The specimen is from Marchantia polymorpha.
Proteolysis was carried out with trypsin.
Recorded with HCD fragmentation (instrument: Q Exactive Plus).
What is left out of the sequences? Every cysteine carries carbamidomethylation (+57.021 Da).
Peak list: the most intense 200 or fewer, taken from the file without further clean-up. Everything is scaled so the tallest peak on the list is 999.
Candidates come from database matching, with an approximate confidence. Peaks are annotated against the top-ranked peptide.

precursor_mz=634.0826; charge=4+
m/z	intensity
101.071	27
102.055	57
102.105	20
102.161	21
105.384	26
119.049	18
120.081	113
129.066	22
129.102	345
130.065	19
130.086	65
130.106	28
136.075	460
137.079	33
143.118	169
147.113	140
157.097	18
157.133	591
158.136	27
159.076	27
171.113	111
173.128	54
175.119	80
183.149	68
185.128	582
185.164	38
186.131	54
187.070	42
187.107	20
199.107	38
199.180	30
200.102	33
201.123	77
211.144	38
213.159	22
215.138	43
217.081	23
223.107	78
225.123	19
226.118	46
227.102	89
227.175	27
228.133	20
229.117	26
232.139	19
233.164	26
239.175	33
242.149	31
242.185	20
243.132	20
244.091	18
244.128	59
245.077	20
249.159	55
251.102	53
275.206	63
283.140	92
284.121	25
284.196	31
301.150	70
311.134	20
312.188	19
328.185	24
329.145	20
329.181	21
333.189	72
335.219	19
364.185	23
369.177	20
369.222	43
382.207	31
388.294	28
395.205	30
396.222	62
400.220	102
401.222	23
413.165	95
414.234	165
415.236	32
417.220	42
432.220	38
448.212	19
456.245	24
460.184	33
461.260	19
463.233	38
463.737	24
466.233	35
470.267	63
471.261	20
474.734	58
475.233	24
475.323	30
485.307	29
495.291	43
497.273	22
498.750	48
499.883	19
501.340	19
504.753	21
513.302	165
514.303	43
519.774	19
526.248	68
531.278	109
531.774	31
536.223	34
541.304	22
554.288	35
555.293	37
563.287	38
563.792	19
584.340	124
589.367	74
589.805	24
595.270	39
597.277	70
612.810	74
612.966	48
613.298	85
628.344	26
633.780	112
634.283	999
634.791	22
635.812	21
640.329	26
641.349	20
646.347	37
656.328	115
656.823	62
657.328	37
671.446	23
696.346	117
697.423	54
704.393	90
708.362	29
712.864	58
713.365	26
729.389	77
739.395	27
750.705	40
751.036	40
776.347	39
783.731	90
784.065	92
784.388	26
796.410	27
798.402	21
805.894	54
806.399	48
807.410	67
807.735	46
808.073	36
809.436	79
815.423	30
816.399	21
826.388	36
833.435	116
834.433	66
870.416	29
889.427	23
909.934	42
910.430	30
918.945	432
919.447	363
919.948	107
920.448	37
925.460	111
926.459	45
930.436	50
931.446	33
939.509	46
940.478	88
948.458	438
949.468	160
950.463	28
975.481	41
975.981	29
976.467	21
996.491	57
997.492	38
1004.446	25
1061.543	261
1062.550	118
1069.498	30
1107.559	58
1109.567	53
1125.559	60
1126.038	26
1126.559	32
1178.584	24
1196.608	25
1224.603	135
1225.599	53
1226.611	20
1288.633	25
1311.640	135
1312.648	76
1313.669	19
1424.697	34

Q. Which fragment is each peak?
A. y1+ +K at 147.113 | y2+ +K at 275.206 | y3+ +L at 388.294 | y4+ +S at 475.323 | y5+ +N at 589.367 | y6+ +D at 704.393 | y7+ +E at 833.435 | y7++ at 417.220 | y8+ +D at 948.458 | y8++ at 474.734 | y9+ +I at 1061.543 | y9++ at 531.278 | y10+ +Y at 1224.603 | y10++ at 612.810 | y11+ +S at 1311.640 | y11++ at 656.328 | y12++ +L at 712.864 | y14++ +GE at 805.894 | y15++ +E at 870.416 | y16++ +P at 918.945 | y16+++ at 612.966 | y17++ +I at 975.481 | y20++ +GDK at 1125.559 | y20+++ at 750.705 | y20++++ at 563.287 | y21+++ +V at 783.731 | y22+++ +A at 807.410 | b2+ +IA at 185.128 | b3+ +V at 284.196 | b5+ +GD at 456.245 | b6+ +K at 584.340 | b7+ +I at 697.423 | b11++ at 555.293 | b22+++ at 796.410 | y1-H2O+ at 129.102 | y1-NH3+ at 130.086 | y7-H2O+ at 815.423 | y7-NH3+ at 816.399 | y16-H2O++ at 909.934 | b13-H2O++ at 646.347 | a2+ at 157.133 | internal AV-CO at 143.118 | internal VG at 157.097 | internal EG-CO at 159.076 | internal AV at 171.113 | internal LS-CO at 173.128 | internal IP-CO at 183.149 | internal EG at 187.070 | internal PE-CO at 199.107 | internal LS at 201.123 | internal IP at 211.144 | internal EL-CO at 215.138 | internal DE-CO at 217.081 | internal SY-CO at 223.107 | internal EL-H2O at 225.123 | internal PE at 227.102 | internal AVG at 228.133 | internal ID at 229.117 | internal KI at 242.185 | internal EL at 243.132 | internal DK at 244.128 | internal DE at 245.077 | internal SY at 251.102 | internal PEG at 284.121 | internal GDK at 301.150 | internal LSY at 364.185 | internal VGDK at 400.220 | internal PEGE at 413.165 | internal GDKI at 414.234 | internal PEGEL at 526.248 | imm. E at 102.055 | imm. Y at 136.075 | y1-H2O+ M+1 at 130.106 | imm. Y M+1 at 137.079 | a2+ M+1 at 158.136 | b2+ M+1 at 186.131 | internal VGDK M+1 at 401.222 | internal GDKI M+1 at 415.236 | y8++ M+1 at 475.233 | y9++ M+1 at 531.774 | y16+++ M+1 at 613.298 | y12++ M+1 at 713.365 | y20+++ M+1 at 751.036 | y21+++ M+1 at 784.065 | y14++ M+1 at 806.399 | y7+ M+1 at 834.433 | y16-H2O++ M+1 at 910.430 | y16++ M+1 at 919.447 | y16++ M+2 at 919.948 | y16++ M+3 at 920.448 | y8+ M+1 at 949.468 | y17++ M+1 at 975.981 | y9+ M+1 at 1062.550 | y10+ M+1 at 1225.599 | y10+ M+2 at 1226.611 | y11+ M+1 at 1312.648

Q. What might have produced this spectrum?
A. IAVGDKIPEGELSYIDEDNSLKK [near certain, 99%]